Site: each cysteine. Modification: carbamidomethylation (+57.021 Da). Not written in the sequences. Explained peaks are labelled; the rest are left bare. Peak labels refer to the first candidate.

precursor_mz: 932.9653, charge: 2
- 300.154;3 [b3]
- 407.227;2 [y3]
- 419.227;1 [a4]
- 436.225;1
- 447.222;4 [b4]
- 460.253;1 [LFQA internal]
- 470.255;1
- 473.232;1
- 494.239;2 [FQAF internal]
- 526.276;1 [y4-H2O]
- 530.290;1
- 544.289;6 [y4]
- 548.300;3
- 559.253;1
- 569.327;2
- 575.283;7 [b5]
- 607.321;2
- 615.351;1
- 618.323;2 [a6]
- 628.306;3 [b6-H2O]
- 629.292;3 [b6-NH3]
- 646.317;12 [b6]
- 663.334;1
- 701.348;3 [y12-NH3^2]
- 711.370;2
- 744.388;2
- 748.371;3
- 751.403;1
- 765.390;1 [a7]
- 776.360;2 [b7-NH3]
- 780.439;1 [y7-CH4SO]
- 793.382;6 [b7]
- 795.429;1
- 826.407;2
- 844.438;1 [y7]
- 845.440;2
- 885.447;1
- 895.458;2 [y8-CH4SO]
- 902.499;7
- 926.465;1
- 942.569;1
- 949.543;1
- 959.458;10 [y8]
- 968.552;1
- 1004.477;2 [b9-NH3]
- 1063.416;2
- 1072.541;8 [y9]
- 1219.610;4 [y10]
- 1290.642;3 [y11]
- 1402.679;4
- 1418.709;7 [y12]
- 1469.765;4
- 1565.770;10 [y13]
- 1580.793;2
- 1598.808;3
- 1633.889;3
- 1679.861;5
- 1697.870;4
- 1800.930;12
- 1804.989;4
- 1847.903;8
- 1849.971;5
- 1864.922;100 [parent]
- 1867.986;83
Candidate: GELFQAFIDTAQHM(+15.99)LK (confident, 99%)
Mods: oxidation on M14; Molecular formula: C84H129N21O25S; Calculated monoisotopic mass: 1863.9189 Da; Bonds covered: 9 of 15; Protein's organism: Mus musculus; Measured neutral mass: 1863.916 Da; Residues whose order the peaks leave open: G1-L3, T10-Q12, M14-K16

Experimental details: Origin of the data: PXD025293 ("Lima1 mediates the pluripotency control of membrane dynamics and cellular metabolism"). Taxonomy: Mus musculus. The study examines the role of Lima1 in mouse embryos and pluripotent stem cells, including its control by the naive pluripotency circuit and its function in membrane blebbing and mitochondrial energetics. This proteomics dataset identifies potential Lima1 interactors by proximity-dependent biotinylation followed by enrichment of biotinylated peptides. Recorded for this sample: treatment: proximity-dependent biotinylation of Lima1 interactors; extract: anti-biotin antibody enrichment of biotinylated peptides. The digesting enzyme was trypsin. The peptides were measured on timsTOF Pro. Fragments with a clear isotope pattern were recalculated as singly charged ions.